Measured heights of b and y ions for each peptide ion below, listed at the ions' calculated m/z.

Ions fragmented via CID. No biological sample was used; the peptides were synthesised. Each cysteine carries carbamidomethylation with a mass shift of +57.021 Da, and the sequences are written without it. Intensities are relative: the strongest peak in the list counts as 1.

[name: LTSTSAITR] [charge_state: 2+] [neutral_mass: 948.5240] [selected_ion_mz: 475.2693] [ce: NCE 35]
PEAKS
[175.1190,0.020] "y1"
[215.1390,0.350] "b2"
[276.1666,0.080] "y2"
[368.2034,0.030] "y7++"
[389.2507,0.090] "y3"
[403.2187,0.030] "b4"
[418.7273,0.030] "y8++"
[460.2878,0.120] "y4"
[490.2508,0.030] "b5"
[547.3198,0.140] "y5"
[561.2878,0.030] "b6"
[648.3675,0.110] "y6"
[674.3719,0.030] "b7"
[735.3995,1.000] "y7"
[775.4196,0.020] "b8"
[836.4472,0.060] "y8"
$$$$

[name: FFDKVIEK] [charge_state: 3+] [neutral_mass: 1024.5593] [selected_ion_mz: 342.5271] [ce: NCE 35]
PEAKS
[147.1128,0.050] "y1"
[195.1234,0.030] "y3++"
[244.6576,0.090] "y4++"
[269.6367,0.010] "b4++"
[276.1554,0.060] "y2"
[295.1441,0.130] "b2"
[308.7050,0.080] "y5++"
[319.1708,0.050] "b5++"
[366.2185,0.940] "y6++"
[375.7129,0.010] "b6++"
[389.2395,0.180] "y3"
[410.1711,0.030] "b3"
[440.2342,1.000] "b7++"
[488.3079,0.050] "y4"
[538.2660,0.040] "b4"
[616.4028,0.010] "y5"
[637.3344,0.030] "b5"
$$$$

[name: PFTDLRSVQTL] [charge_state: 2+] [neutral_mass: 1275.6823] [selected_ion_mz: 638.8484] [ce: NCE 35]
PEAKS
[233.1496,0.112] "y2"
[245.1284,0.090] "b2"
[346.1761,0.067] "b3"
[352.2085,0.011] "y6++"
[361.2082,0.067] "y3"
[365.6978,0.011] "b6++"
[409.2138,0.022] "b7++"
[458.7480,0.045] "b8++"
[460.2766,0.022] "y4"
[461.2031,0.202] "b4"
[466.2640,0.045] "y8++"
[516.7878,0.270] "y9++"
[522.7773,0.551] "b9++"
[547.3086,0.067] "y5"
[573.3011,1.000] "b10++"
[574.2871,0.326] "b5"
[590.3220,0.112] "y10++"
[703.4097,0.135] "y6"
[730.3882,0.180] "b6"
[816.4938,0.259] "y7"
[817.4203,0.157] "b7"
[916.4887,0.371] "b8"
[931.5208,0.135] "y8"
[1032.5684,0.506] "y9"
[1044.5472,0.405] "b9"
[1145.5950,0.011] "b10"
[1179.6368,0.067] "y10"
$$$$